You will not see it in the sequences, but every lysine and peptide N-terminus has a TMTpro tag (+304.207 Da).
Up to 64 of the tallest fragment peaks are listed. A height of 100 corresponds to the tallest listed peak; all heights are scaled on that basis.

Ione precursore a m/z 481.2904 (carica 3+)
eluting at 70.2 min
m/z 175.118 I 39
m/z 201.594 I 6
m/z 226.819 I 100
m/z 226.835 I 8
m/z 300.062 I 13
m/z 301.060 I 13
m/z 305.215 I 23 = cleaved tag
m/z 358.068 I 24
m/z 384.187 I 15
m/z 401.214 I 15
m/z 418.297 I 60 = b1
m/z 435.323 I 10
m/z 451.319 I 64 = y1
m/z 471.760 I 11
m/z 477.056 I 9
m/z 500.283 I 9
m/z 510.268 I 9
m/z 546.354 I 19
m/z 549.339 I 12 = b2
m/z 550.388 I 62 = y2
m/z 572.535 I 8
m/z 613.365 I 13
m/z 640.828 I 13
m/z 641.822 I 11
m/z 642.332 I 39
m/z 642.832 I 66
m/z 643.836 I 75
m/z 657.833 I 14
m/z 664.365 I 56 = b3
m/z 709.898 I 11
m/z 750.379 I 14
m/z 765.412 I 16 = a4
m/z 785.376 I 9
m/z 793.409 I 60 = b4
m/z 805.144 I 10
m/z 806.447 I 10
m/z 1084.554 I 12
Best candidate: LMDEVVK (0.98)
Molecular formula: C52[13C]14H114N10[15N]4O18S; Theoretical neutral mass: 1440.8507 Da; Explained intensity: 37%; Bonds covered: 6 of 6; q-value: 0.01

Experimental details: Digestion of the proteins employed trypsin. The experiment used Orbitrap Fusion Lumos as its mass spectrometer.